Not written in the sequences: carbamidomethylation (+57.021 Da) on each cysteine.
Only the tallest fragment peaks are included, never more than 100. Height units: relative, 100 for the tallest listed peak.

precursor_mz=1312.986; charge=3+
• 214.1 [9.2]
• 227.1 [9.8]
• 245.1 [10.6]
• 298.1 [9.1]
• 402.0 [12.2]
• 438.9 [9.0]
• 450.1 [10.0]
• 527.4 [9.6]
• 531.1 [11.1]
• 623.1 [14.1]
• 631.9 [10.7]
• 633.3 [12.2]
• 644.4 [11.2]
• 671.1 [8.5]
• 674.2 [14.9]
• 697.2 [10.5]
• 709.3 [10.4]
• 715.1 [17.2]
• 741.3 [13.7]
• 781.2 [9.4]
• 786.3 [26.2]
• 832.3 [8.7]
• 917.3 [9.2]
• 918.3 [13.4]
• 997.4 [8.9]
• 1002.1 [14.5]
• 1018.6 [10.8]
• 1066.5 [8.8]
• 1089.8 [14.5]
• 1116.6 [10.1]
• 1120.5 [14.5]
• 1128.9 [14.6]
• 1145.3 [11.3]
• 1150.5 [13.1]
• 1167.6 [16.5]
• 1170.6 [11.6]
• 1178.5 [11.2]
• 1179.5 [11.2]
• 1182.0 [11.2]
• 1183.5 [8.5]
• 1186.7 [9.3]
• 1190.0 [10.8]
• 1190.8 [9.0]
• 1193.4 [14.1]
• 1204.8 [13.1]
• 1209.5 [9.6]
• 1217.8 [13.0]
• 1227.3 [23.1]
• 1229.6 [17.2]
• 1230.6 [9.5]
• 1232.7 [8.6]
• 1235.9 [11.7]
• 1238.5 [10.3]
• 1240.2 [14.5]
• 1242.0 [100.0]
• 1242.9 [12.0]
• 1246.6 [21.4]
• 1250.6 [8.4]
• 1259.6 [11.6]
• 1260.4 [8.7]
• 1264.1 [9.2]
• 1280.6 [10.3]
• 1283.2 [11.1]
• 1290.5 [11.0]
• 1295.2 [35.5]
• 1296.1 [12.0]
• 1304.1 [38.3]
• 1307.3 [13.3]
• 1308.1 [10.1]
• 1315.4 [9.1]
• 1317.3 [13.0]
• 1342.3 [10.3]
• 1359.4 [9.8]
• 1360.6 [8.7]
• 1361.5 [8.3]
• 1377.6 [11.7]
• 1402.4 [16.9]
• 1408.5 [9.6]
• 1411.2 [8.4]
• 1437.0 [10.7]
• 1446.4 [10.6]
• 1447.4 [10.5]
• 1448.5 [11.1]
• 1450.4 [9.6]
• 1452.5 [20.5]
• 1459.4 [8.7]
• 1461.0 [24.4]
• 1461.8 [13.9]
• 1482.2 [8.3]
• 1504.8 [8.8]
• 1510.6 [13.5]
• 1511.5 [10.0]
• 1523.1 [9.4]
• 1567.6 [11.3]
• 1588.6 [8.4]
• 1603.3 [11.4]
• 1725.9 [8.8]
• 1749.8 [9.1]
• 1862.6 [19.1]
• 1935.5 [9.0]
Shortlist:
* CDVLWEDFHQKLVDGSLLTLDTYLGQFPDIKN[Deamidated]R	0.30
* none of these	0.70
Ion assignments:
531.1 y4
1018.6 y8
1567.6 y13
1183.5 y21²⁺
1240.2 y22²⁺
1304.1 y23²⁺
1437.0 y25²⁺
1510.6 y26²⁺
674.2 b5
918.3 b7
1128.9 b19²⁺
917.3 b23³⁺
1170.6 y10-H2O
1295.2 y23-H2O²⁺

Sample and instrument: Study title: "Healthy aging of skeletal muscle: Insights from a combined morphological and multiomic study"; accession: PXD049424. Species sampled: Homo sapiens. Sample conditions: material: skeletal muscle biopsy; clinical group: healthy (no neuromuscular disorder); extract: whole tissue protein lysate, tryptic digest. The protein sample was treated with trypsin for digestion. Run on Orbitrap Fusion Lumos, fragmented with HCD. Low-resolution MS/MS; allow 0.5 m/z on fragment masses.